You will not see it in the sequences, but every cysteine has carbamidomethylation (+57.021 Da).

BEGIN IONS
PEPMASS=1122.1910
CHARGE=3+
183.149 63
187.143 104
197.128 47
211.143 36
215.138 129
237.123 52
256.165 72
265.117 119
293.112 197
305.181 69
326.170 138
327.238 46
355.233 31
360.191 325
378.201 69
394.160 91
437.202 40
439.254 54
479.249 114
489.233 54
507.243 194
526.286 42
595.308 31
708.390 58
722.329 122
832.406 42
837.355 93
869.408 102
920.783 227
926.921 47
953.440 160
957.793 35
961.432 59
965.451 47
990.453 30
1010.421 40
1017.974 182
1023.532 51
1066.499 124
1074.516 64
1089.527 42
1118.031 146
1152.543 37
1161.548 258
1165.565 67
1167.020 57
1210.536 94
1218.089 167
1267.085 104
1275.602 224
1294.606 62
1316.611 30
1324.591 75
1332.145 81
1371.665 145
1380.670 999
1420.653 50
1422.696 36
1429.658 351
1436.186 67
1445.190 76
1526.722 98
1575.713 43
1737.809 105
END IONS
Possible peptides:
#1 LTYEPIDLSSILS[Phospho]DGEEKEVTKDTSNDSAK (confidence 99%)
Molecular formula: C139H227N34O60P
Calculated mass: 3363.5494 Da
Explained intensity: 85%
Order taken from the database: L1-T2, P5-I6, S10-L12, G15-E17, T24-D27, S28-K30
Fragment assignments: 1380.670 = y26-H3PO4++, 1429.658 = y26++, 360.191 = b3-H2O, 1161.548 = y22-H3PO4++, 1275.602 = y24-H3PO4++, 293.112 = int. YE, 507.243 = b4, 1017.974 = y19-H3PO4++, 1218.089 = y23-H3PO4++, 1118.031 = y21-H3PO4++, 326.170 = int. PID, 215.138 = b2, 1066.499 = y10, 722.329 = y7, 265.117 = int. TY, 479.249 = a4, 1737.809 = y16, 1267.085 = y23++, 187.143 = a2, 869.408 = y16++, 1526.722 = y28-H3PO4++, 1210.536 = y22++, 837.355 = y8, 394.160 = int. TYE, 1332.145 = y25-H3PO4++, 1445.190 = y27-H3PO4++, 1324.591 = y24++, 305.181 = y3, 378.201 = b3, 1165.565 = y11, 1074.516 = y20-H3PO4++, 183.149 = int. PI-CO, 1294.606 = y12, 961.432 = y18-H3PO4++, 1167.020 = y21++, 489.233 = b4-H2O, 439.254 = int. PIDL, 237.123 = int. TY-CO, 1420.653 = y26-H2O++, 965.451 = y9, 197.128 = b2-H2O, 926.921 = y17++, 1575.713 = y28++, 526.286 = int. PIDLS, 832.406 = b7, 1089.527 = precursor-H3PO4+++, 1010.421 = y18++, 1422.696 = y13, 211.143 = int. PI

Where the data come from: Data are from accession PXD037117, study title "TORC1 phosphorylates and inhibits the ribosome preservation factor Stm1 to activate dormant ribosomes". The study's record names Saccharomyces cerevisiae and Homo sapiens. Conditions of this sample: extract: phosphopeptides (Fe(III)-IMAC enrichment). Note that the instrument was Orbitrap Fusion Lumos.